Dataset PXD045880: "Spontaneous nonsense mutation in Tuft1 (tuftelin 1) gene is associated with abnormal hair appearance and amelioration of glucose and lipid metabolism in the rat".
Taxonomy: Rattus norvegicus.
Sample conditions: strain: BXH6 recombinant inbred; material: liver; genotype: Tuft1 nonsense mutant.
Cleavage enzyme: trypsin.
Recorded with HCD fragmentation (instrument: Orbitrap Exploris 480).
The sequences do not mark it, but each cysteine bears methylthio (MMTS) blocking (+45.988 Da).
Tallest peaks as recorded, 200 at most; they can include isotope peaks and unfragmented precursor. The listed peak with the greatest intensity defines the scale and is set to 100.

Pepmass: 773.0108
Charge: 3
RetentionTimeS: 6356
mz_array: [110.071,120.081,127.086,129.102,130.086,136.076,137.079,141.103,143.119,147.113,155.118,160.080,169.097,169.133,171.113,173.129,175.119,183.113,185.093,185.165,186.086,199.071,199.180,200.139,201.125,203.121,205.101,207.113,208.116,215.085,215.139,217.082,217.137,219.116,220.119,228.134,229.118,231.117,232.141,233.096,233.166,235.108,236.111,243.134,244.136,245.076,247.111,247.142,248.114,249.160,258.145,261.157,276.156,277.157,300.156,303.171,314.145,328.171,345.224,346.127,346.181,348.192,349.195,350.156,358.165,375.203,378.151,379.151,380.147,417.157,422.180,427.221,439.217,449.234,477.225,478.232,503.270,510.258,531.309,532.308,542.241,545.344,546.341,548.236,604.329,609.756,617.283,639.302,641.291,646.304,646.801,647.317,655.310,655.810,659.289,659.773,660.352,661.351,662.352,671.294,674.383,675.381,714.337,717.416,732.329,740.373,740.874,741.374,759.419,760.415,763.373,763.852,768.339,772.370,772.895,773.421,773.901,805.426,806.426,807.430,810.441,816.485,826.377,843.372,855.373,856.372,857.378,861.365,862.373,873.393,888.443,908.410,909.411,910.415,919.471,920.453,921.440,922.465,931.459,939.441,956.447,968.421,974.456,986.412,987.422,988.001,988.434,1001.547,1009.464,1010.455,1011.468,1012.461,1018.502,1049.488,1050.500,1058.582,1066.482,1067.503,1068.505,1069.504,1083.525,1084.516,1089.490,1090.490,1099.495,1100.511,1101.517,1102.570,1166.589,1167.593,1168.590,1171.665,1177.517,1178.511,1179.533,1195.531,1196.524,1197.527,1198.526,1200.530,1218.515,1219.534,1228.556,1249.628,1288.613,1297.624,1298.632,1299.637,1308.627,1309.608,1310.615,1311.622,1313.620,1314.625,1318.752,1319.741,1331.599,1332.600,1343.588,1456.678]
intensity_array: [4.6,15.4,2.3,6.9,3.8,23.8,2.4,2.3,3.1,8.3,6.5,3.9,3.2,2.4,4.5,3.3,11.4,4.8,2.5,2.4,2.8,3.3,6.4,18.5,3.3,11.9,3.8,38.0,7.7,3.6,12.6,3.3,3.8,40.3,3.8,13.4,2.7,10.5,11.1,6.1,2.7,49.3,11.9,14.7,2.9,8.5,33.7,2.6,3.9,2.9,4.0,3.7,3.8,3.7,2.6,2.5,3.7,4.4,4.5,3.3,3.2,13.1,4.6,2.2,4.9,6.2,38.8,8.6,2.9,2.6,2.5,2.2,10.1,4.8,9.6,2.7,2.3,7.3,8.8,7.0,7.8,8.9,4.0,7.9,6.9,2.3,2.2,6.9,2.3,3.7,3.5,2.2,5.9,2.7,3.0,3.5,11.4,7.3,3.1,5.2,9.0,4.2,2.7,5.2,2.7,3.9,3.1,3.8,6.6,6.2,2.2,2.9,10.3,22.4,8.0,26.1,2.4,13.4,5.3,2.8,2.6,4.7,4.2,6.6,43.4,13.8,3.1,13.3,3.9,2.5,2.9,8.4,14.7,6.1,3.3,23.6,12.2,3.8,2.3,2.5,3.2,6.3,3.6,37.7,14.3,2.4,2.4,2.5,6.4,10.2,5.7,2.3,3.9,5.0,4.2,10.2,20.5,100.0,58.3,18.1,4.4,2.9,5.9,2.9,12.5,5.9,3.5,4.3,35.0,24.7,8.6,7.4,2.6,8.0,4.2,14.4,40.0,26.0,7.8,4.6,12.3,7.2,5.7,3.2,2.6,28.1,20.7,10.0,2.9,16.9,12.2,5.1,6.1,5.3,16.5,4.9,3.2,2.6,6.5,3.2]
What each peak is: 147.11 y1 +K, 276.16 y2 +E, 439.22 y3 +Y, 510.26 y4 +A, 639.30 y5 +E, 768.34 y6 +E, 855.37 y7 +S, 986.41 y8 +M, 1099.50 y9 +L, 1228.56 y10 +E, 1343.59 y11 +D, 1456.68 y12 +L, 233.10 b2 +MT, 346.18 b3 +L, 548.24 b5 +SD, 732.33 b7 +PS, 861.37 b8 +E, 974.46 b9 +L, 1089.49 b10 +D, 1218.52 b11 +E, 1331.60 b12 +L, 129.10 y1-H2O, 130.09 y1-NH3, 258.15 y2-H2O, 968.42 y8-H2O, 215.09 b2-H2O, 328.17 b3-H2O, 956.45 b9-H2O, 1200.53 b11-H2O, 205.10 a2, 346.13 internal SEE, 427.22 internal PSEL, 136.08 imm(Y), 137.08 imm(Y) M+1, 856.37 y7 M+1, 857.38 y7 M+2, 862.37 b8 M+1, 987.42 y8 M+1, 988.43 y8 M+2, 1090.49 b10 M+1, 1332.60 b12 M+1
Ranking:
1. MTLSDPSELDELMSEEAYEK, probability 99%
Mods: none
Molecular formula: C97H153N21O40S2
Error: +3.5 ppm
Backbone bonds with an ion: 16 of 19
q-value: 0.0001
Residues the ladder does not order: M1-T2, S4-D5, P6-S7
Probably mixed in: AYLEGTCVEWLGR [z=2] - 175.12 y1, 232.14 y2, 235.11 b2, 345.22 y3, 348.19 b3, 759.42 y6, 908.41 y7, 1009.46 y8, 1066.48 y9, 1195.53 y10